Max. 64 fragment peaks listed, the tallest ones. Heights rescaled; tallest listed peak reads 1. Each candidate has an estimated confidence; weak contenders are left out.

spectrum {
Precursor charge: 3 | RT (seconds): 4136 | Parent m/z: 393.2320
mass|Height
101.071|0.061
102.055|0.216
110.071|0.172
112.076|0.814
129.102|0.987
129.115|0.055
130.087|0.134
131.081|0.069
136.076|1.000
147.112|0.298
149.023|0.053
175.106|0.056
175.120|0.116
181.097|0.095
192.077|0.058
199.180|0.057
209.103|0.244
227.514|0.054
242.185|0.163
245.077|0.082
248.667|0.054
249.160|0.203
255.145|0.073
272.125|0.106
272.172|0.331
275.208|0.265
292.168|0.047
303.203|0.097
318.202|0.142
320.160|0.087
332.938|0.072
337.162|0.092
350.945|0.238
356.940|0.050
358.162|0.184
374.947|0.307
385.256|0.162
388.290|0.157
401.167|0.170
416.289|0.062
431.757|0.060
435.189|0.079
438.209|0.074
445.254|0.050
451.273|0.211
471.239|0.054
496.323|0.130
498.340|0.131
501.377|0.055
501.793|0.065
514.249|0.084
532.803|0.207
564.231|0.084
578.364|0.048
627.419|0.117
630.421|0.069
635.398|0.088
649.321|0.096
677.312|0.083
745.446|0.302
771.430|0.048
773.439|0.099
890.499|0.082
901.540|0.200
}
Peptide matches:
* LYK(fo)DEIIKK (85%)
Chemical formula: C55H92N12O16 | Calculated monoisotopic mass: 1176.6754 Da | Precursor error: -1.1 ppm | Matched intensity: 50% | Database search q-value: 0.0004 | Protein match: Dihydrolipoyllysine-residue succinyltransferase component of 2-oxoglutarate dehydrogenase complex, mitochondrial (KGD2, P19262) | Position in protein: 278-286 | Taxon: Saccharomyces cerevisiae
Annotation: 147.112: y1; 275.208: y2; 388.290: y3; 501.377: y4; 630.421: y5; 745.446: y6; 901.540: y7; 451.273: y7++; 532.803: y8++; 677.312: b5; 129.102: y1-H2O; 130.087: y1-NH3; 249.160: a2; 649.321: a5; 358.162: int. DEI; 401.167: int. K(fo)DE; 435.189: int. YK(fo)D; 514.249: int. K(fo)DEI; 564.231: int. YK(fo)DE; 102.055: imm(E); 136.076: imm(Y)

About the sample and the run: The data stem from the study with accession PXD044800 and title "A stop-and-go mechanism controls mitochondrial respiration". The sample material stems from Saccharomyces cerevisiae. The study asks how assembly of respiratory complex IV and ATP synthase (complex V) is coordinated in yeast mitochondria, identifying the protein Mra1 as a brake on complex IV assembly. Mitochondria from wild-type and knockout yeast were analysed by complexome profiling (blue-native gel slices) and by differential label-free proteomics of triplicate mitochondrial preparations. Sample details: material: mitochondria. Enzymatic digestion was performed using trypsin. Instrument for these spectra: Orbitrap Exploris 480.